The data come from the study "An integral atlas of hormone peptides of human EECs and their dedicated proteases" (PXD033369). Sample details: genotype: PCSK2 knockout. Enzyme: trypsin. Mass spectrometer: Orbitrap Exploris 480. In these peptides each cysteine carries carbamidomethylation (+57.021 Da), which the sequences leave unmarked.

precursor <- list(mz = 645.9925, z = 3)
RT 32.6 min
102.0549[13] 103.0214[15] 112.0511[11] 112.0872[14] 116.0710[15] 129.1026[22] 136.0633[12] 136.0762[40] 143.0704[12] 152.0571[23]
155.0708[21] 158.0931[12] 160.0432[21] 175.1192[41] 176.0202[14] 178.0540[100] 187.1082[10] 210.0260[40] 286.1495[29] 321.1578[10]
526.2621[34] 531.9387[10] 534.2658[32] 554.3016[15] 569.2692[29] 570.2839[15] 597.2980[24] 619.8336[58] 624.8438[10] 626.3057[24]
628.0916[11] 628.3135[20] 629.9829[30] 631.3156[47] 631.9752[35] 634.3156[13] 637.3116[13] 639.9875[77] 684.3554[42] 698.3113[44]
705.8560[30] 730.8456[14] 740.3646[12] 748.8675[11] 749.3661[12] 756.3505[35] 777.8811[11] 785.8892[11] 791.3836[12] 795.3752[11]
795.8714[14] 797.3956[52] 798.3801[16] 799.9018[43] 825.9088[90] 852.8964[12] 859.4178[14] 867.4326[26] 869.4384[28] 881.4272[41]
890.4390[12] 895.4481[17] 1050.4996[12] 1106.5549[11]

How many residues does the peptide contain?
It has 16 residues.

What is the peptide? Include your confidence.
{"[Acetyl]-SRGPEEVNRLTESTYR": "99%"}

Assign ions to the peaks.
y14^2 825.9088 | prec-H2O^3 639.9875 | y10^2 619.8336 | y13^2 797.3956 | b6 698.3113 | b14^2 799.9018 | y11^2 684.3554 | y1 175.1192 | b15^2 881.4272 | Imm-Y 136.0762 | y6 756.3505 | y4 526.2621 | b9^2 534.2658 | b12^2 705.8560 | b2 286.1495 | b5 569.2692 | y7 869.4384 | y15-NH3^2 895.4481 | y9^2 570.2839 | Imm-R-NH3 112.0872 | a1 102.0549 | b9-NH3 1050.4996 | b13-H2O^2 740.3646 | b14-NH3^2 791.3836 | y1-NH3 158.0931 | b13^2 749.3661 | y12^2 748.8675 | y2-NH3 321.1578